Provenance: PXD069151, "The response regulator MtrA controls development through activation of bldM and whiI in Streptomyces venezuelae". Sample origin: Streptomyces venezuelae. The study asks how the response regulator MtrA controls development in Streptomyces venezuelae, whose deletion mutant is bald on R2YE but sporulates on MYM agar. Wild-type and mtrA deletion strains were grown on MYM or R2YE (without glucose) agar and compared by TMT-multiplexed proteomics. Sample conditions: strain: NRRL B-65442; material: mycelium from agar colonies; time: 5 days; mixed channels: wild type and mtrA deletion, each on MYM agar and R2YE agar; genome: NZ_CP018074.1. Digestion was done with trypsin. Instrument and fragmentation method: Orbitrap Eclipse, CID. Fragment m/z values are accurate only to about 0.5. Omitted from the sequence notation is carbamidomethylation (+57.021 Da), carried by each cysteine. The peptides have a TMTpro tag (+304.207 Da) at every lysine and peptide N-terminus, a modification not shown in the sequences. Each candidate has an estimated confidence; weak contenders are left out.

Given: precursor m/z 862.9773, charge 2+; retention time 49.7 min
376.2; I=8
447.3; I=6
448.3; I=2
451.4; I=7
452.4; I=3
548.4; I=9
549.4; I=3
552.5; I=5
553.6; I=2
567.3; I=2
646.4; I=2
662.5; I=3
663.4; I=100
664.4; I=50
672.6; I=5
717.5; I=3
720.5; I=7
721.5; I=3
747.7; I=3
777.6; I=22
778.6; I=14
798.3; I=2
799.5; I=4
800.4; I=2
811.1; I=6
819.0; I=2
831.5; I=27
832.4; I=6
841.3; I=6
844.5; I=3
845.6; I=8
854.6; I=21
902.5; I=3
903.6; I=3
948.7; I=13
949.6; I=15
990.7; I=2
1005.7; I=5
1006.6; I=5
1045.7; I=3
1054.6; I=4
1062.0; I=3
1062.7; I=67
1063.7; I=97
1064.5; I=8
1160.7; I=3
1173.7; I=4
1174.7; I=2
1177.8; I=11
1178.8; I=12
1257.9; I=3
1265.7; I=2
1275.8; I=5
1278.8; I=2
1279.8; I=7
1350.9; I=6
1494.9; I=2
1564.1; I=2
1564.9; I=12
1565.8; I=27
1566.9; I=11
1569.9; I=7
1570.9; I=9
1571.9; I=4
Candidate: AATDGPMPQTK
Conf.: confident
Modified residues: only the fixed ones; Mass error: -1.4 ppm; Bonds covered: 8 of 10; From protein: Elongation factor Tu (tuf, A0A5P2BKF2); Location: 109-119; Neutral mass: 1723.940 Da; Residues the ladder does not order: P6-M7, P8-Q9
Ion assignments: [(376.2, "b1"), (447.3, "b2"), (448.3, "b2 M+1"), (451.4, "y1"), (452.4, "y1 M+1"), (548.4, "b3"), (549.4, "b3 M+1"), (552.5, "y2"), (553.6, "y2 M+1"), (662.5, "y3-H2O"), (663.4, "b4"), (664.4, "b4 M+1"), (720.5, "b5"), (721.5, "b5 M+1"), (777.6, "y4"), (778.6, "y4 M+1"), (799.5, "b6-H2O"), (800.4, "b6-H2O M+1"), (948.7, "b7"), (1005.7, "y6"), (1062.7, "y7"), (1160.7, "y8-NH3"), (1173.7, "b9"), (1174.7, "b9 M+1"), (1177.8, "y8"), (1278.8, "y9")]